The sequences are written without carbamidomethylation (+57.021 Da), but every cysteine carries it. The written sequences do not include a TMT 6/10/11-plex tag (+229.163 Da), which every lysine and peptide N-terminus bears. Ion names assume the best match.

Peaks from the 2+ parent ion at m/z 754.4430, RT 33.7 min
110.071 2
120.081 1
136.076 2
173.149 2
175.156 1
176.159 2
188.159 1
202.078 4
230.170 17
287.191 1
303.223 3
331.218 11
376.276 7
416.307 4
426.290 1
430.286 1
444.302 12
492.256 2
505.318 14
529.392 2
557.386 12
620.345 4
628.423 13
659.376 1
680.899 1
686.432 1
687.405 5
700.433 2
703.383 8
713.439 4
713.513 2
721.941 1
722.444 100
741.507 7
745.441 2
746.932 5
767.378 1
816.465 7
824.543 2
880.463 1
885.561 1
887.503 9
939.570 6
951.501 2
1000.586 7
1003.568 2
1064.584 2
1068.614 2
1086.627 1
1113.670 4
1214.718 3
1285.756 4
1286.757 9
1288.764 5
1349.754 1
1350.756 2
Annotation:
y1 +K	376.276
y2 +E	505.318
y3 +D	620.345
y4 +M(ox)	767.378
y5 +L	880.463
y6 +A	951.501
y7 +L	1064.584
b1 +T	331.218
b2 +I	444.302
b3 +L	557.386
b4 +A	628.423
b5 +L	741.507
b7 +M(ox)D	1003.568
y4-CH4SO	703.383
y5-CH4SO	816.465
y6-CH4SO	887.503
y7-CH4SO	1000.586
y8-CH4SO	1113.670
b2-H2O	426.290
b6-CH4SO	824.543
b7-CH4SO	939.570
b8-CH4SO	1068.614
a1	303.223
a2	416.307
a3	529.392
a5	713.513
prec-CH4SO++	722.444
prec-H2O++	745.441
whole tag	230.170
Peptide: TILALM(ox)DEK
Posterior probability: 0.99
Modified residues: oxidation on M6 | Theoretical neutral mass: 1506.8733 Da | Error: -1.2 ppm | Explained intensity: 80% | Cleavages seen: 8 of 8 | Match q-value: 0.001 | Order not shown by the fragments: none

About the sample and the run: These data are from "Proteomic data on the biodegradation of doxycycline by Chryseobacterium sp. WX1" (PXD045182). Sample organism: Chryseobacterium sp. P567. Conditions of this sample: strain: WX1; material: cells; time: 24 h; medium: doxycycline degradation medium. The digest was prepared with trypsin. Spectra were recorded on Orbitrap Exploris 480 using HCD fragmentation.